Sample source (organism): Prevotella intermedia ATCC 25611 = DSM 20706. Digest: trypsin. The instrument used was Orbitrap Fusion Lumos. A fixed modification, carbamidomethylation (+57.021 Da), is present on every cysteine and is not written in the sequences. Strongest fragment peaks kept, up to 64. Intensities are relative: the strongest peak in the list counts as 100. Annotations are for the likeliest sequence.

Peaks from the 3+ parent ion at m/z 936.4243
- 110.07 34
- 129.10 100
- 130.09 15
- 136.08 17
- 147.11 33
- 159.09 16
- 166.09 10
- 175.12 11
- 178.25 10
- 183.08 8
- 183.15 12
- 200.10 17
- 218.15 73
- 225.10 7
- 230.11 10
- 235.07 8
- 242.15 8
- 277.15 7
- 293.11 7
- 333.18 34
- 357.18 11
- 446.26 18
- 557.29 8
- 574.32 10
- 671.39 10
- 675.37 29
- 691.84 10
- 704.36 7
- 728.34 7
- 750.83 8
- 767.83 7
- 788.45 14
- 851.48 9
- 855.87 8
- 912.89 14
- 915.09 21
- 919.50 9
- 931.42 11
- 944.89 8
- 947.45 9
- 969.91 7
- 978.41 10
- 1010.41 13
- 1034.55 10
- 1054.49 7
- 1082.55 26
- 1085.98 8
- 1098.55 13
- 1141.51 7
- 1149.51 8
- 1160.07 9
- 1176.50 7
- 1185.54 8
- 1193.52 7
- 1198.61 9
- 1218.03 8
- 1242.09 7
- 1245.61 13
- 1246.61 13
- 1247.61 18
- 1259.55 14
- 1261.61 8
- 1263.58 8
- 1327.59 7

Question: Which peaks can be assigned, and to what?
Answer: 110.07 (immonium H); 129.10 (y1-H2O); 130.09 (y1-NH3); 136.08 (immonium Y); 147.11 (y1); 218.15 (y2); 225.10 (internal SH); 230.11 (internal TQ); 235.07 (internal M(ox)S); 242.15 (internal LQ); 333.18 (y3); 357.18 (internal LQD); 446.26 (y4); 557.29 (y5-NH3); 574.32 (y5); 675.37 (y6); 691.84 (y11 2+); 704.36 (b6); 788.45 (y7); 915.09 (prec-CH4SO 3+); 919.50 (y8); 944.89 (b15 2+); 947.45 (b8); 1010.41 (b16 2+); 1082.55 (y9); 1245.61 (y10); 1246.61 (y10 isotope); 1247.61 (y10 2nd isotope)

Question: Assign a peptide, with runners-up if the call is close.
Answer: KVM(ox)SELQDM(ox)DESHYYMITQLDAK
Posterior probability: 95%

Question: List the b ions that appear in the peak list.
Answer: b6, b8, b15 and b16.

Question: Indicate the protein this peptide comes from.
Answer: Biopolymer transport protein ExbD/TolR (CLI71_07615, A0A0H5B023), residues 185 to 207 (shared; other genes: 1).